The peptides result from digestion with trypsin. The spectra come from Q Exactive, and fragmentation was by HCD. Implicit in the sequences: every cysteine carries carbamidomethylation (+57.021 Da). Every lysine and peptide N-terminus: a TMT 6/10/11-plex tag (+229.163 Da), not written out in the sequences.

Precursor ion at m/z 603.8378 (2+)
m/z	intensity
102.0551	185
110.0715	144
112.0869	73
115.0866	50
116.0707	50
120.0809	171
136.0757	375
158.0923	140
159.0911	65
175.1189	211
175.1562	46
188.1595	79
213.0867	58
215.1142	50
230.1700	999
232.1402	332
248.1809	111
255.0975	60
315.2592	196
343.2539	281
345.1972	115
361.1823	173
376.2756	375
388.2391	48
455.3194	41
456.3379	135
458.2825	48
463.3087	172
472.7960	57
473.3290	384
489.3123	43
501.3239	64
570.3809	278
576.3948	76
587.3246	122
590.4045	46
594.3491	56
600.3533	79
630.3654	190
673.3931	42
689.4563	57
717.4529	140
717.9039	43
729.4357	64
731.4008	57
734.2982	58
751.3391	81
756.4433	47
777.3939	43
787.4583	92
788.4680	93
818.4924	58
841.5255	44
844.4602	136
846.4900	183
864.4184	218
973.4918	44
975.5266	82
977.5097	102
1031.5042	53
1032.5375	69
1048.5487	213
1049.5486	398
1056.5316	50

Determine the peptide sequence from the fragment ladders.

Converting the precursor at m/z 603.8378 (2+) to neutral mass gives 1205.661 Da.

Start at 19.018 (water plus a proton) and follow the y series from the C-terminus:
y1 175.1189: +156.1011 = R
y2 232.1402: +57.0213 = G
y3 361.1823: +129.0421 = E
y? 751.3391: +390.1568 = an unread stretch
y? 864.4184: +113.0793 = L/I
Beyond the last y ion, up to the whole peptide (MH+): 342.25 = L/I with the terminal +229.16

Reading the b ions from the N-terminus, with a proton (1.007) as the start:
b1 343.2539: +342.2466 = L/I with the terminal +229.16
b2 456.3379: +113.0840 = L/I
b3 570.3809: +114.0430 = N
b4 717.4529: +147.0720 = F
b5 846.4900: +129.0371 = E
b6 975.5266: +129.0366 = E
Last b ion to whole peptide (MH+, less water): 213.13 = a gap consistent with G + R, or N + V

Result: IINFEEGR, 1205.661 Da (calculated). Caveat: nothing in these steps tells L from I.

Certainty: almost certain, 99%
Annotation: 102.0551 = imm(E), 112.0869 = imm(R-17), 120.0809 = imm(F), 158.0923 = y(1)-17, 175.1189 = y(1), 215.1142 = y(2)-17, 230.1700 = intact tag, 232.1402 = y(2), 315.2592 = a(1), 343.2539 = b(1), 361.1823 = y(3), 456.3379 = b(2), 570.3809 = b(3), 689.4563 = a(4), 717.4529 = b(4), 751.3391 = y(6), 818.4924 = a(5), 846.4900 = b(5), 864.4184 = y(7), 975.5266 = b(6)